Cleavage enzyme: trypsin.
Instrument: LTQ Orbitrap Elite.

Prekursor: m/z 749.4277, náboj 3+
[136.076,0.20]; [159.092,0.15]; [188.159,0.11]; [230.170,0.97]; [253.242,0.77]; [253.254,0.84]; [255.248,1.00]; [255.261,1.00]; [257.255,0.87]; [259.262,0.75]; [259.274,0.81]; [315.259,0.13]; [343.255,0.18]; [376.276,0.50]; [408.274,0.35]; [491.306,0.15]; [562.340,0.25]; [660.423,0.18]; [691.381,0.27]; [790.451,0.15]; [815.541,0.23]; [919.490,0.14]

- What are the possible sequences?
  (tmt)-LK(tmt)DPTWQEVEADK(tmt) [99%]

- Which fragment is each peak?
  376.276 -> y1, 491.306 -> y2, 562.340 -> y3, 691.381 -> y4, 790.451 -> y5, 919.490 -> y6, 343.255 -> b1, 815.541 -> b3, 408.274 -> b3^2, 315.259 -> a1, 159.092 -> Imm-W, 230.170 -> tag ion

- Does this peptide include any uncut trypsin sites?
  Total missed: 1 (after K2).

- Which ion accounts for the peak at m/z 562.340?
  That's y3 at m/z 562.340, in other words the last 3 residues (ADK), charge 1+.